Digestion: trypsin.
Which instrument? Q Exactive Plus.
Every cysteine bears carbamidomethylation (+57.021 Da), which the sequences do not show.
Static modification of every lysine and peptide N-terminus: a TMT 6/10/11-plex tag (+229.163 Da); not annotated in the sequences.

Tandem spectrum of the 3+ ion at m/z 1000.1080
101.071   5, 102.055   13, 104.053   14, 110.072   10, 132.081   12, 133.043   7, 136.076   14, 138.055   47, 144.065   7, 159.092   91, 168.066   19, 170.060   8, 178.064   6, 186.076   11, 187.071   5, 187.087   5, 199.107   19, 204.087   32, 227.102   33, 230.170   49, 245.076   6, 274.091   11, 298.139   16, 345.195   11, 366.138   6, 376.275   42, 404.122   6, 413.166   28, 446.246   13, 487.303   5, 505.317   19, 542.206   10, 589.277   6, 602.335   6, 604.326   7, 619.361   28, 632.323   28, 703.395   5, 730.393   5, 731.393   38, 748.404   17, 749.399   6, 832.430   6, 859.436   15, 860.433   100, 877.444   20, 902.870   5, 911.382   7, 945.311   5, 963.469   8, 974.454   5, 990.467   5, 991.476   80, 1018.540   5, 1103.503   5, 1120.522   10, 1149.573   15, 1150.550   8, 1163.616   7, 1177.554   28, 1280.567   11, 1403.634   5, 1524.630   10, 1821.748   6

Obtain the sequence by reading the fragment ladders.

Precursor m/z 1000.1080, charge 3+, neutral mass 2997.302 Da.

The y series is read from the C-terminus and starts from water plus a proton (19.018):
y1 376.275: +357.257 = K(+229.16)
y2 505.317: +129.042 = E
y3 619.361: +114.044 = N
y4 748.404: +129.043 = E
y5 877.444: +129.040 = E
y7 1120.522: +243.078 = possibly D + Q, or E + N
y8 1280.567: +160.045 = C(+57.02)
y10 1524.630: +244.063 = possibly D + E
y ion 1821.748: +297.118 = a stretch of undetermined residues
The last y ion falls 1176.56 short of MH+, which corresponds to a stretch of undetermined residues

b fragments, read from the N-terminus, starting with one proton (1.007):
b1 345.195: +344.188 = D with the terminal +229.16
b2 446.246: +101.051 = T
b3 632.323: +186.077 = W
b4 731.393: +99.070 = V
b5 860.433: +129.040 = E
b6 991.476: +131.043 = M
b7 1177.554: +186.078 = W
b9 1403.634: +226.080 = possibly E + P

b 1403.634 plus y 1524.630 differs from the neutral mass plus two protons by 71.05 = A

From these steps alone: DTWVEMW[226.080]A[244.063]C[243.078]EENEK.

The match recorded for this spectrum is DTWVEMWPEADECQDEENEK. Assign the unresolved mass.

The gap of 226.080 is PE, calculated 226.095.
The gap of 244.063 is DE, calculated 244.070.
The gap of 243.078 is QD, calculated 243.086.
Calculated mass 2997.305 Da; observed 2997.302 Da.

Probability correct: 0.99
Ions assigned:
mz,ion
101.071,imm. Q
102.055,imm. E
104.053,imm. M
133.043,imm. C(cam)
159.092,imm. W
187.071,internal AD
199.107,internal PE-CO
227.102,internal PE
230.170,whole tag
245.076,internal DE
298.139,internal PEA
345.195,b1
376.275,y1
404.122,internal CQD
413.166,internal PEAD
446.246,b2
487.303,y2-H2O
505.317,y2
542.206,internal PEADE
602.335,y3-NH3
604.326,a3
619.361,y3
632.323,b3
703.395,a4
730.393,y4-H2O
731.393,b4
748.404,y4
859.436,y5-H2O
860.433,b5
877.444,y5
902.870,y13-NH3^2
911.382,y13^2
974.454,y6-H2O
991.476,b6
1103.503,y7-NH3
1120.522,y7
1177.554,b7
1280.567,y8
1403.634,b9
1524.630,y10
1821.748,y13